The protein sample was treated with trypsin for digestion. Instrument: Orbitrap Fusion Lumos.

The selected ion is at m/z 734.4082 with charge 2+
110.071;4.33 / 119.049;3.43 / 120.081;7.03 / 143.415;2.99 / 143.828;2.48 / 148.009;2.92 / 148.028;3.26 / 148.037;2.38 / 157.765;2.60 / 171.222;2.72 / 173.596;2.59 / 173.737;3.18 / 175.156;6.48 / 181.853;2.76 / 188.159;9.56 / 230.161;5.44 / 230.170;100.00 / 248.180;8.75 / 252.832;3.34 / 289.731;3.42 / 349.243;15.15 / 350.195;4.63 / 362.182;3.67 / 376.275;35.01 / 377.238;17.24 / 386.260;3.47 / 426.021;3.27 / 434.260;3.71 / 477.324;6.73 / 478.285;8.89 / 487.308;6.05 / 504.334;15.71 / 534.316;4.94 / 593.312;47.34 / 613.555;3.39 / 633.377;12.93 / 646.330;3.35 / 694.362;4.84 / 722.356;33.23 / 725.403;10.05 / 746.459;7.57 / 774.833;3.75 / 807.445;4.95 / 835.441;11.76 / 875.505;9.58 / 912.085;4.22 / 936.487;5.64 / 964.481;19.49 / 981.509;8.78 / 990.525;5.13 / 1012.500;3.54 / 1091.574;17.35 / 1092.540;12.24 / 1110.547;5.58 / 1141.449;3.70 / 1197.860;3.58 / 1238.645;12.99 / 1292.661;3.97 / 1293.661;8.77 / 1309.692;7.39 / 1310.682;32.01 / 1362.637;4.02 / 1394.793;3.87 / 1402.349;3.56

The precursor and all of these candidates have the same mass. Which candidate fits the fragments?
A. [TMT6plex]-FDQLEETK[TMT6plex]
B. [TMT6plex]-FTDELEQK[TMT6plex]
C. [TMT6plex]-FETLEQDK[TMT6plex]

[TMT6plex]-FTDELEQK[TMT6plex] (B).

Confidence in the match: 0.99
Annotation: 376.275 is y1+, 504.334 is y2+, 633.377 is y3+, 746.459 is y4+, 875.505 is y5+, 990.525 is y6+, 1091.574 is y7+, 377.238 is b1+, 478.285 is b2+, 593.312 is b3+, 722.356 is b4+, 835.441 is b5+, 964.481 is b6+, 1092.540 is b7+, 487.308 is y2-NH3+, 349.243 is a1+, 694.362 is a4+, 807.445 is a5+, 936.487 is a6+, 725.403 is precursor-H2O++, 120.081 is immonium F, 230.170 is whole tag